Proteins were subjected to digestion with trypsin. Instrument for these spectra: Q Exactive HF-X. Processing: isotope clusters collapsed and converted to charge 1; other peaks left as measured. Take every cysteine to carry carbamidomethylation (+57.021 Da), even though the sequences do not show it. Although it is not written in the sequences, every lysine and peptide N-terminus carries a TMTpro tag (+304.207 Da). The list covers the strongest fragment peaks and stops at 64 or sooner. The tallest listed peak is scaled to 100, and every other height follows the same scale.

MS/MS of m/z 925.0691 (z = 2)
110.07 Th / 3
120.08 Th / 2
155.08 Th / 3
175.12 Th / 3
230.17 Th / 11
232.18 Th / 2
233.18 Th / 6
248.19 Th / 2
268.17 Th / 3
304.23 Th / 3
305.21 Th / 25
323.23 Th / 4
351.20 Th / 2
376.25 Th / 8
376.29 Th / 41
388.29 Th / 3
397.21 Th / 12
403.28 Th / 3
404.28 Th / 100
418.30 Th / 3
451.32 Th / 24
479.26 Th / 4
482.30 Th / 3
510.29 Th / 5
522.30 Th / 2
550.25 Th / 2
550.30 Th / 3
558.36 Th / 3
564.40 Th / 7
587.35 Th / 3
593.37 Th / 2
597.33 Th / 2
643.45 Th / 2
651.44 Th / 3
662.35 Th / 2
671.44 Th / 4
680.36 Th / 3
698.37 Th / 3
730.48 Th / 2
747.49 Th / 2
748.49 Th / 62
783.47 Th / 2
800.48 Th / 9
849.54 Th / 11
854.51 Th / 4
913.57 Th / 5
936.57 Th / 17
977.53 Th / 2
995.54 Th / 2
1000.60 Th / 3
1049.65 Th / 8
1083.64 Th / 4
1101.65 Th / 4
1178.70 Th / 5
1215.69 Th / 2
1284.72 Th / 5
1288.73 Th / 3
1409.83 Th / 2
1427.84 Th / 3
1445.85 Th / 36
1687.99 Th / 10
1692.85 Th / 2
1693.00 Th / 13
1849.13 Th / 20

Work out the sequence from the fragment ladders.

The precursor appears at m/z 925.0691 with charge 2+; its neutral mass is 1848.124 Da.

y fragments, read from the C-terminus, starting with one water and one proton (19.018):
y1 451.32: +432.30 = K(+304.21)
y2 564.40: +113.08 = L/I
y3 651.44: +87.04 = S
y4 748.49: +97.05 = P
y5 849.54: +101.05 = T
y6 936.57: +87.03 = S
y7 1049.65: +113.08 = L/I
y8 1178.70: +129.05 = E
y? 1445.85: +267.15 = a gap of unknown composition
Between the last y ion and the whole peptide (MH+): 403.28 = V with the terminal +304.21

b ions, from the N-terminus, starting at a proton (1.007):
b1 404.28: +403.27 = V with the terminal +304.21
b3 558.36: +154.08 = tentatively G + P, order unknown
b4 671.44: +113.08 = L/I
b5 800.48: +129.04 = E
b6 913.57: +113.09 = L/I
b7 1000.60: +87.03 = S
b8 1101.65: +101.05 = T

Reading, N- to C-terminus: V[154.08 Da]LELSTPSLK (unresolved stretches are given as masses). Each L may be isoleucine.

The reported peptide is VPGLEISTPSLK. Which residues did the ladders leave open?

PG accounts for the 154.08 gap (calc. 154.074).
Calculated mass 1848.122 Da; observed 1848.124 Da.

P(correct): 0.99
Fragment ions: 155.08: int(PG), 268.17: int(PGL), 305.21: tag ion, 376.29: a(1), 397.21: int(PGLE), 404.28: b(1), 451.32: y(1), 510.29: int(PGLEI), 558.36: b(3), 564.40: y(2), 597.33: int(PGLEIS), 643.45: a(4), 651.44: y(3), 671.44: b(4), 730.48: y(4)-H2O, 748.49: y(4), 800.48: b(5), 849.54: y(5), 913.57: b(6), 936.57: y(6), 1000.60: b(7), 1049.65: y(7), 1083.64: b(8)-H2O, 1101.65: b(8), 1178.70: y(8), 1427.84: y(11)-H2O, 1445.85: y(11), 1849.13: parent